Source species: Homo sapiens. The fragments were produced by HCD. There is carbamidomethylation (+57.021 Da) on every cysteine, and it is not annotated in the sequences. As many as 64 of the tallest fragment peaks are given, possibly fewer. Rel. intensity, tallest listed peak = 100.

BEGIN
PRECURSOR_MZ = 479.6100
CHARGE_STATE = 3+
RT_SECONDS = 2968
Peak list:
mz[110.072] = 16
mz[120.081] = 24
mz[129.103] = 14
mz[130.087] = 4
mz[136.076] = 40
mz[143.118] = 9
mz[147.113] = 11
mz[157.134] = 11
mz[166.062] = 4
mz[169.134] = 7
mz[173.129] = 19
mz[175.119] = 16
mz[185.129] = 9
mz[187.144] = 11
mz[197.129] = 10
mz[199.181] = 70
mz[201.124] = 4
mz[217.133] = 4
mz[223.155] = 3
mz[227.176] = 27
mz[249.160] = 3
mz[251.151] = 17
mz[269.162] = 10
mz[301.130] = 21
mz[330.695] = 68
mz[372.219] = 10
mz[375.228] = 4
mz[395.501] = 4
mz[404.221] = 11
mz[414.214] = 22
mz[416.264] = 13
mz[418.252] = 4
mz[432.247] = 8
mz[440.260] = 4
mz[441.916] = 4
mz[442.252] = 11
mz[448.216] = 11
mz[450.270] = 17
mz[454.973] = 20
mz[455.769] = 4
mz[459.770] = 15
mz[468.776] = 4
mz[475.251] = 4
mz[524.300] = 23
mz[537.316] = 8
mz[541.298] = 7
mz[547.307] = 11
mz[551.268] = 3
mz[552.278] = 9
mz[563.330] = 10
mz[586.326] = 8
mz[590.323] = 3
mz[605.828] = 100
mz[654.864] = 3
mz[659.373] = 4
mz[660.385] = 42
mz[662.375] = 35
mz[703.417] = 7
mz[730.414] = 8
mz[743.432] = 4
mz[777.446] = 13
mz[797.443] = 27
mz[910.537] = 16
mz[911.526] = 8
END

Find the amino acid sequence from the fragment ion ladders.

Taking the precursor at m/z 479.6100 with its charge of 3+, we get a neutral mass of 1435.808 Da.

y-ion ladder, read starting at the C-terminus, from H2O plus a proton (19.018):
y1 175.119: +156.101 = R
y3 416.264: +241.145 = possibly L/I + Q
y4 563.330: +147.066 = F
y5 660.385: +97.055 = P
y6 797.443: +137.058 = H
y7 910.537: +113.094 = L/I
Going from the last y ion to the whole peptide (MH+): 526.28 = a stretch of undetermined residues

b-ion series, N-terminus onward, starting at 1.007 (a proton):
b2 227.176: +226.169 = a mass that would fit L/I + L/I
b(n) 777.446: +550.270 = a stretch of undetermined residues

From b 227.176, y 910.537 and the neutral mass: 300.11 = possibly H + Y, or N + W

Partial sequence: <226.169><300.11>LHPF<241.145>R. L = Leu or Ile.

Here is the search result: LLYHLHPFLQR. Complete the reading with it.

The gap of 226.169 is LL, calculated 226.168.
The gap of 300.11 is YH, calculated 300.122.
The gap of 241.145 is LQ, calculated 241.143.
Whole peptide: calculated 1435.809 Da, measured 1435.808.

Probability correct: 99%
Assigned peaks: 175.119 [y1]; 416.264 [y3]; 563.330 [y4]; 660.385 [y5]; 330.695 [y5++]; 797.443 [y6]; 910.537 [y7]; 455.769 [y7++]; 524.300 [y8++]; 605.828 [y9++]; 404.221 [y9+++]; 662.375 [y10++]; 441.916 [y10+++]; 227.176 [b2]; 777.446 [b6]; 199.181 [a2]; 223.155 [HL-CO internal]; 251.151 [HL internal]; 301.130 [YH internal]; 414.214 [LYH internal]; 110.072 [imm H]; 120.081 [imm F]; 136.076 [imm Y]